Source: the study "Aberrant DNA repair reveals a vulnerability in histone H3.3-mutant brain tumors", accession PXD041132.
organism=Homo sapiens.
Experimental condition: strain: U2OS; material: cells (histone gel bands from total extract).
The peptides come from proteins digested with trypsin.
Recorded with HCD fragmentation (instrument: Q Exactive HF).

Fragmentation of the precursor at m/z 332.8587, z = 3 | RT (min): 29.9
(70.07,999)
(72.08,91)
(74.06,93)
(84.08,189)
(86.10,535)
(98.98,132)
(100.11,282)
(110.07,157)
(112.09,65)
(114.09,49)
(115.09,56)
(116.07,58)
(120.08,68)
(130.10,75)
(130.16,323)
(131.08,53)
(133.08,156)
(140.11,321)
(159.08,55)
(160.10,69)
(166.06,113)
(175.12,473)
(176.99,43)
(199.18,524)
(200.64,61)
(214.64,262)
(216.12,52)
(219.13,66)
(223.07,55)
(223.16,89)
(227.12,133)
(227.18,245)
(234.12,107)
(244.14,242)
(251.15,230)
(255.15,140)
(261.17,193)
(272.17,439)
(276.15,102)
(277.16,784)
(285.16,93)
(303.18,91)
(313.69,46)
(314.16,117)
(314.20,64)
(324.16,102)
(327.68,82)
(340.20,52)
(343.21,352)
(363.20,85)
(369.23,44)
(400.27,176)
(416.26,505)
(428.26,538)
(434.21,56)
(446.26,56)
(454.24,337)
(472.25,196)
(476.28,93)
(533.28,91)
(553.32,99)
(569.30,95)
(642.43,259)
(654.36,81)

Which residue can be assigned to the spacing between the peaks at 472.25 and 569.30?
The peaks are 97.05 apart, matching proline (P) with residue mass 97.05.

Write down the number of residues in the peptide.
It has 8 residues.

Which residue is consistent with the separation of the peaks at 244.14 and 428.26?
The match is lysine (K) with propionylation: gap 184.12, residue mass 184.12.

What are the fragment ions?
y1: 175.12
y2: 272.17
y3: 343.21
y4: 472.25
y5: 569.30
y5 2+: 285.16
b2: 244.14
b3: 428.26
b3 2+: 214.64
b5: 654.36
b5 2+: 327.68
b6 2+: 363.20
y2-NH3: 255.15
y4-H2O: 454.24
y5-H2O 2+: 276.15
y7-H2O 2+: 446.26
b2-NH3: 227.12
a3: 400.27
immonium P: 70.07
immonium R-NH3: 112.09

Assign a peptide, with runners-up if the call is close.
{"SRK(+56.03)PEAPR": "90%"}

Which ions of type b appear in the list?
b2, b3, b5 and b6.

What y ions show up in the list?
y1, y2, y3, y4 and y5.

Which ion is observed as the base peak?
The ion immonium P gives the peak at m/z 70.07; it corresponds to the immonium ion of proline.

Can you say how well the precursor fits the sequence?
The m/z calculates to 332.8577, so the error is +3.0 ppm.